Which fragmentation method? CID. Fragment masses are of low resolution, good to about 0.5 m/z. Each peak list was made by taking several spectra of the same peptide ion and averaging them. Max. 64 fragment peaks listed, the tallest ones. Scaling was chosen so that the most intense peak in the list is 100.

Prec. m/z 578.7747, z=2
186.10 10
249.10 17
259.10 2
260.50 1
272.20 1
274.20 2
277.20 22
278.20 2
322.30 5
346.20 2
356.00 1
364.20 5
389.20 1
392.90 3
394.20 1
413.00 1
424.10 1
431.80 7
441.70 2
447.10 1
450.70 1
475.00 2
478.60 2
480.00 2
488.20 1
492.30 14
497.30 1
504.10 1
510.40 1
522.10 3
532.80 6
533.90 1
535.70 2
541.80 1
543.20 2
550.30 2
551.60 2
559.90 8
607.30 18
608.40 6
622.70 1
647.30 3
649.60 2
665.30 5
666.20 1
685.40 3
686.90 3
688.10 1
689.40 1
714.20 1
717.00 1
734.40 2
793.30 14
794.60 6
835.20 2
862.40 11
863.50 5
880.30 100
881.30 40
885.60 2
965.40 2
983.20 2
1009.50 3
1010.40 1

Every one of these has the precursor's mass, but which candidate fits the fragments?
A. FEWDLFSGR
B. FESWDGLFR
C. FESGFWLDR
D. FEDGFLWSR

(B)
Counting the matched b and y ions gives 3 for A, 11 for B, 5 for C and 3 for D.

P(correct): 99%
Explained peaks: y7 = 880.30 | y7 isotope = 881.30 | b2 = 277.20 | y5 = 607.30 | a2 = 249.10 | y6 = 793.30 | y4 = 492.30 | y7-H2O = 862.40 | y5 isotope = 608.40 | y2 = 322.30 | b3 = 364.20 | b5 = 665.30 | b5-H2O = 647.30 | y8 = 1009.50 | b5 isotope = 666.20 | y8 isotope = 1010.40